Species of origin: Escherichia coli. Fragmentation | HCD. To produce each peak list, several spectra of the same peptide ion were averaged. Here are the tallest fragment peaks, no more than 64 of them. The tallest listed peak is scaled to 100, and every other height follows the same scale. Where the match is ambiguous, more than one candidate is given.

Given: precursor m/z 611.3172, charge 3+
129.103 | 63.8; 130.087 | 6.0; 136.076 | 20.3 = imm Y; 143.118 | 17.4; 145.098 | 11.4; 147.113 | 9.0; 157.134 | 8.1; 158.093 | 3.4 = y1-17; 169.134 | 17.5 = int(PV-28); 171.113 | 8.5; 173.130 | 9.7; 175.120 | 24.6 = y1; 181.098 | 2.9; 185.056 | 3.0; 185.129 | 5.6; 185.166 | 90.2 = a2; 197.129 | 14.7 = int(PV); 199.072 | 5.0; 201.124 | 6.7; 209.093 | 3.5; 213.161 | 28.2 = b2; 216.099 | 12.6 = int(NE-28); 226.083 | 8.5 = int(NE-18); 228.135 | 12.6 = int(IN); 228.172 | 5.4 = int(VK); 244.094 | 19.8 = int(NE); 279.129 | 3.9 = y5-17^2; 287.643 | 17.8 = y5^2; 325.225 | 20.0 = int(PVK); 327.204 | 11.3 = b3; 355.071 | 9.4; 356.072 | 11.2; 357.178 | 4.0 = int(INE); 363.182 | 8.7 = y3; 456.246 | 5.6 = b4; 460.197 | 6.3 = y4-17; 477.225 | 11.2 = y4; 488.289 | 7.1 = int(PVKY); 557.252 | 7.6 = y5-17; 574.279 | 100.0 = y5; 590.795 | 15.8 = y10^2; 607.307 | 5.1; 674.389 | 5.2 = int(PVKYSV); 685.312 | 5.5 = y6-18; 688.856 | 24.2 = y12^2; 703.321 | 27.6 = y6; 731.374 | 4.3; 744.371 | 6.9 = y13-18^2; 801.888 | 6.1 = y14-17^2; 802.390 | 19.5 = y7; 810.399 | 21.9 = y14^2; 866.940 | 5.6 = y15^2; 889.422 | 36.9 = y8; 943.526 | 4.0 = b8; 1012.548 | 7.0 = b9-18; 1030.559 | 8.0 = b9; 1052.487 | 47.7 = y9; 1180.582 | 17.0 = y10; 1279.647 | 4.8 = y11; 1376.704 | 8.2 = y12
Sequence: VINEPVKYSVEPNGMR
Match confidence: 0.99
Next best: none
Elemental formula: C80H130N22O25S
Matched intensity: 79%
Bond coverage: 14 of 15
Protein match: Probable L,D-transpeptidase YnhG (ynhG, P76193)
Residues: 232-247
Protein's organism: Escherichia coli
Residues the ladder does not order: G14-M15